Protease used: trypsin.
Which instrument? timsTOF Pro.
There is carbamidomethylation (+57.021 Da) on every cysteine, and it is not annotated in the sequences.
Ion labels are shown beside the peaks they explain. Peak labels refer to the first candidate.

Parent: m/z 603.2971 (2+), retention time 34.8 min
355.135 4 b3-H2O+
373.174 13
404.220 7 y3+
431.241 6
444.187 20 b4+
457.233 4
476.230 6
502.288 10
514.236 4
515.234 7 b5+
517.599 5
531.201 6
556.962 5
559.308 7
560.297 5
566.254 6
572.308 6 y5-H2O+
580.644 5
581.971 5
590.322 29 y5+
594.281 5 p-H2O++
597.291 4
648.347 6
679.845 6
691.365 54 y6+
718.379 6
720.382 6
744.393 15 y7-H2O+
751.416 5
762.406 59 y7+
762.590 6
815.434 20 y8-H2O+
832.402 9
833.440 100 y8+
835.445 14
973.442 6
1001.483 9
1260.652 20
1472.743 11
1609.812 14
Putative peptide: DAWAATSVTQR
Certainty: near certain, 99%
Molecular formula: C51H80N16O18
Bond coverage: 5 of 10
Order taken from the database: D1-W3, S7-V8, T9-R11